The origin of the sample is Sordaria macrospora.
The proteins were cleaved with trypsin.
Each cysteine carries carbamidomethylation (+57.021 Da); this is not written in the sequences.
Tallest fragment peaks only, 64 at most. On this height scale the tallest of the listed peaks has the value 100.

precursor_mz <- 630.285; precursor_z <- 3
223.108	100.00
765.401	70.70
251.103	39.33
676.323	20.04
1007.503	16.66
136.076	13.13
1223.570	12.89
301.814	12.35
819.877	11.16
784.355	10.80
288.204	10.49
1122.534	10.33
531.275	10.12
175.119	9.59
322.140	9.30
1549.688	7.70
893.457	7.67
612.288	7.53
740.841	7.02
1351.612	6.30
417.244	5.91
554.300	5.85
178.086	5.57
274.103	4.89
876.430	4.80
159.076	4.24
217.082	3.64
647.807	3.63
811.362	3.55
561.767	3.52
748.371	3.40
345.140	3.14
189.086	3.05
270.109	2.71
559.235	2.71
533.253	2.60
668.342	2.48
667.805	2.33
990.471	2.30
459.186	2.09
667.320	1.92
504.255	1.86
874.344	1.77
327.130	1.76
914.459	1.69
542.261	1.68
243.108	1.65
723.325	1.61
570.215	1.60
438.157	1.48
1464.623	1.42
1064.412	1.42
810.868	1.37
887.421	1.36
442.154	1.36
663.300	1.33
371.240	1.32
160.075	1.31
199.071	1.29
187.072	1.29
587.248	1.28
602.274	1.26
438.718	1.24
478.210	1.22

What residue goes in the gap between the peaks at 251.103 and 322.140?
Delta = 71.037; match: alanine (A) (residue mass 71.037).

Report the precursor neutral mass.
The m/z less the proton mass (1.00728), all multiplied by 3, is 1887.833 Da.

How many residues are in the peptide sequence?
Peptide length = 17 residues.

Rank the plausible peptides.
SYASEGATDNQPNHELR
Reliability: 99%

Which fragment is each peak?
175.119 [y_1 +R], 288.204 [y_2 +L], 417.244 [y_3 +E], 554.300 [y_4 +H], 668.342 [y_5 +N], 765.401 [y_6 +P], 893.457 [y_7 +Q], 1007.503 [y_8 +N], 504.255 [y_8++], 1122.534 [y_9 +D], 561.767 [y_9++], 1223.570 [y_10 +T], 612.288 [y_10++], 647.807 [y_11++ +A], 1351.612 [y_12 +G], 676.323 [y_12++], 740.841 [y_13++ +E], 784.355 [y_14++ +S], 819.877 [y_15++ +A], 251.103 [b_2 +SY], 322.140 [b_3 +A], 748.371 [y_6-NH3], 876.430 [y_7-NH3], 438.718 [y_7-NH3++], 990.471 [y_8-NH3], 667.320 [y_12-H2O++], 667.805 [y_12-NH3++], 1549.688 [y_14-H2O], 810.868 [y_15-H2O++], 811.362 [y_15-NH3++], 223.108 [a_2], 159.076 [internal AS], 187.072 [internal EG], 189.086 [internal SE-CO], 199.071 [internal SE-H2O], 217.082 [internal SE], 243.108 [internal NQ], 274.103 [internal SEG], 345.140 [internal ASEG], 459.186 [internal TDNQ], 136.076 [imm. Y]